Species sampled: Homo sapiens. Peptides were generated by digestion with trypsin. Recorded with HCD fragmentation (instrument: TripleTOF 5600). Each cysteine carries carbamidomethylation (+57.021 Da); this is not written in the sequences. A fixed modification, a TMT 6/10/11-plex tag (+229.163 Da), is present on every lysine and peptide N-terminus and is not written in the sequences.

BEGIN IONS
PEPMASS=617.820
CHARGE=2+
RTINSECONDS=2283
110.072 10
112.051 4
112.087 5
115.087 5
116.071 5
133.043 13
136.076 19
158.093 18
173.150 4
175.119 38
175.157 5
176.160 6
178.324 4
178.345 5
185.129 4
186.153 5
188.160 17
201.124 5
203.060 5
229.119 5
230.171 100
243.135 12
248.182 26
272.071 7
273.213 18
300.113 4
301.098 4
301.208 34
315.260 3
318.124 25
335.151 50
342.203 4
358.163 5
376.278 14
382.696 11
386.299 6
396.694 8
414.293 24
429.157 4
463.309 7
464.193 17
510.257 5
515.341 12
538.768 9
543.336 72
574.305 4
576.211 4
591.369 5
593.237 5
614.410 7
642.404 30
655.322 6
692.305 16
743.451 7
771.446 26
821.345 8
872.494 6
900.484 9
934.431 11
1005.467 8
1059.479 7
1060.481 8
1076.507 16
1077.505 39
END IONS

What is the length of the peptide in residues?
The peptide is 8 residues long.

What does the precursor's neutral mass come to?
1233.625 Da, obtained as 2 × (m/z − 1.00728).

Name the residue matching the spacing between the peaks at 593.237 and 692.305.
The observed gap, 99.068, agrees with the residue mass of valine (V), 99.068.

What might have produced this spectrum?
ALEVEECR
Match confidence: near certain, 99%
Not ruled out: -

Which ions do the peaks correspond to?
m/z 175.119: y1 +R
m/z 335.151: y2 +C
m/z 464.193: y3 +E
m/z 593.237: y4 +E
m/z 692.305: y5 +V
m/z 821.345: y6 +E
m/z 934.431: y7 +L
m/z 301.208: b1 +A
m/z 414.293: b2 +L
m/z 543.336: b3 +E
m/z 642.404: b4 +V
m/z 771.446: b5 +E
m/z 900.484: b6 +E
m/z 158.093: y1-NH3
m/z 318.124: y2-NH3
m/z 576.211: y4-NH3
m/z 273.213: a1
m/z 386.299: a2
m/z 515.341: a3
m/z 614.410: a4
m/z 743.451: a5
m/z 872.494: a6
m/z 201.124: int(EV-CO)
m/z 229.119: int(EV)
m/z 243.135: int(LE)
m/z 342.203: int(LEV)
m/z 358.163: int(EVE)
m/z 112.087: immonium R-NH3
m/z 133.043: immonium C(cam)
m/z 230.171: cleaved tag

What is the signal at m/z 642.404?
You are looking at b4 at m/z 642.404, which corresponds to the first 4 residues (ALEV), charge 1+.

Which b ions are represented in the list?
b1, b2, b3, b4, b5 and b6.